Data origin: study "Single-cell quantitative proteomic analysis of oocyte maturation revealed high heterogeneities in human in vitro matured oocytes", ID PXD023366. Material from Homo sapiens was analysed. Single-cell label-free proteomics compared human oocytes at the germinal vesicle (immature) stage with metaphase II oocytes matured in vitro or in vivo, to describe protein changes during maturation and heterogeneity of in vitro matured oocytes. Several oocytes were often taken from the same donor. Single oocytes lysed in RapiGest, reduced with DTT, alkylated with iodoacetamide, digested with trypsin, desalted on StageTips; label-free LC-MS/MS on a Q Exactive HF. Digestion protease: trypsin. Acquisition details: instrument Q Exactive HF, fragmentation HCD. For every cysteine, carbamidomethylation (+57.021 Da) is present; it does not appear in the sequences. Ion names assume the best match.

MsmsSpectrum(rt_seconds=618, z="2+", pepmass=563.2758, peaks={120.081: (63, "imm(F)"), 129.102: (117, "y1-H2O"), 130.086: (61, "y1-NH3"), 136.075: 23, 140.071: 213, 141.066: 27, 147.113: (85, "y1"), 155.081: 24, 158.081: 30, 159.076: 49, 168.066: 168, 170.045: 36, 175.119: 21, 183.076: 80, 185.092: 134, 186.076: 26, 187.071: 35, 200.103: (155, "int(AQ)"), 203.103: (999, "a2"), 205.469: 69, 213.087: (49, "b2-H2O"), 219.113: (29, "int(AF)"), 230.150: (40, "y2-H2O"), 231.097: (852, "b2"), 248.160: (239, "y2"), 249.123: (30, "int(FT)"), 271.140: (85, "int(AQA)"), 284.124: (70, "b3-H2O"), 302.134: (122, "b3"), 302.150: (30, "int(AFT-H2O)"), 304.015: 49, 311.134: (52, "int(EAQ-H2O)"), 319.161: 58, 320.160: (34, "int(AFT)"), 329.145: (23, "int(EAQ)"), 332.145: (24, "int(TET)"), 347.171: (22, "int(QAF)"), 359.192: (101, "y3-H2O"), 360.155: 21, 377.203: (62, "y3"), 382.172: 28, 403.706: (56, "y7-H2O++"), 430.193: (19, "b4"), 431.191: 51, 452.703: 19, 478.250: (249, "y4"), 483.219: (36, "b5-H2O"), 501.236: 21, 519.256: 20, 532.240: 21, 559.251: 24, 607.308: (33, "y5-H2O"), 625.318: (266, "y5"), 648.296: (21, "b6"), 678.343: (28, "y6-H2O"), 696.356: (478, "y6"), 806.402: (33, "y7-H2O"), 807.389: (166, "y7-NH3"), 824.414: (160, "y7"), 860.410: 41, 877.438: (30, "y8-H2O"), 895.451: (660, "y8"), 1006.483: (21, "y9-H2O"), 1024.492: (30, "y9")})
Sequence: TEAQAFTETK - confident, 99%
Theoretical neutral mass: 1124.5350 Da
Explained intensity: 81%
Backbone bonds with an ion: 9 of 9
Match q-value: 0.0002
Protein: NACHT, LRR and PYD domains-containing protein 2 (NLRP2, Q9NX02)
Residues: 129-138
Species: Homo sapiens
Residues whose order the peaks leave open: none